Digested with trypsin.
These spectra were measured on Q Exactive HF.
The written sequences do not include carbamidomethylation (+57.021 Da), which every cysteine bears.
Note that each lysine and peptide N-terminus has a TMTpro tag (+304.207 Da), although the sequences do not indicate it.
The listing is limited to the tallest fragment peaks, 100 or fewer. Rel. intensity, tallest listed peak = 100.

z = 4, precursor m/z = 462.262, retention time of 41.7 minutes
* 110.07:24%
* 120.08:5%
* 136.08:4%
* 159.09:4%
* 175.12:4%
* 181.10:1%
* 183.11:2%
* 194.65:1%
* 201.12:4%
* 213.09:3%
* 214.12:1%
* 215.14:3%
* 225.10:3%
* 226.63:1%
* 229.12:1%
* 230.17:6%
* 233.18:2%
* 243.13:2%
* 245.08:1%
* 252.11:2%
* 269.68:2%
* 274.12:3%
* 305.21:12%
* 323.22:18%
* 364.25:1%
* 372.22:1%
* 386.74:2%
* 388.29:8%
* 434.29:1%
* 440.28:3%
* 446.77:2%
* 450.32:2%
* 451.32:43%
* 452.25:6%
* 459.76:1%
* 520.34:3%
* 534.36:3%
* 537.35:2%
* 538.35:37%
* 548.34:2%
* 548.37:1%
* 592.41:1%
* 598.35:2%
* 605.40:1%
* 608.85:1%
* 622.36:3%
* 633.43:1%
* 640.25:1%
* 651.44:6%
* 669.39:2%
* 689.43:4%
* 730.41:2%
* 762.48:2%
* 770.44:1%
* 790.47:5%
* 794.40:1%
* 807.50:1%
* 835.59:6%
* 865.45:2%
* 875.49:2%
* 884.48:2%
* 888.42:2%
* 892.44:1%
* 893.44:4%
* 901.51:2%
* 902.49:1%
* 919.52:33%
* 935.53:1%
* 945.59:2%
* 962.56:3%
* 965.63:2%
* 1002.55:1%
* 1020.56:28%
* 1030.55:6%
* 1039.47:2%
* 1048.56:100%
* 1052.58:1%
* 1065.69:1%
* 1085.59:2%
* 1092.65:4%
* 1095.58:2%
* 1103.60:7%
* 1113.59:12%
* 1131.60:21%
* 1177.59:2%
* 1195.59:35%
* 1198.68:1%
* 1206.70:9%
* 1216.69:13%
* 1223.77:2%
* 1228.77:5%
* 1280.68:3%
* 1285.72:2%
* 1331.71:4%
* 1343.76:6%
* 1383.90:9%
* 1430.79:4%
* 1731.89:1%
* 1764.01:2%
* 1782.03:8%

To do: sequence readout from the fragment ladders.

Charge 4+ and m/z 462.262 put the neutral mass of the precursor at 1845.019 Da.

y-ion series, C-terminus onward, starting at 19.018 (water plus a proton):
y1 451.32: +432.30 = K(+304.21)
y2 538.35: +87.03 = S
y3 651.44: +113.09 = L/I
Step from the final y ion to the whole peptide (MH+): 1194.59 = a stretch that the mass alone does not identify

b series, reading in from the N-terminus, initial value a proton (1.007):
b ion 689.43: +688.42 = a stretch that the mass alone does not identify
b ion 790.47: +101.04 = T
b ion 919.52: +129.05 = E
b ion 1048.56: +129.04 = E
b ion 1195.59: +147.03 = M(+15.99)
Remainder from the last b ion to MH+ minus water: 632.43 = a stretch that the mass alone does not identify

These singly charged ions give only part of the sequence: [688.42]TEEM(ox)LSK. L is written for L/I.

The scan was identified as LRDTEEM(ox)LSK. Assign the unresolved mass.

- (tmtpro)-LRD: calculated 688.419, observed 688.42
Its calculated mass is 1845.016 Da, and the precursor gives 1845.019.

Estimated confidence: confident
Fragment ions: 183.11 LS-H2O internal; 201.12 LS internal; 269.68 y2++; 305.21 cleaved tag; 386.74 b4-H2O++; 451.32 y1; 520.34 y2-H2O; 538.35 y2; 633.43 y3-H2O; 651.44 y3; 689.43 b3; 762.48 a4; 790.47 b4; 901.51 b5-H2O; 902.49 b5-NH3; 919.52 b5; 1020.56 a6; 1030.55 b6-H2O; 1048.56 b6; 1131.60 b7-CH4SO; 1177.59 b7-H2O; 1195.59 b7; 1331.71 b9-CH4SO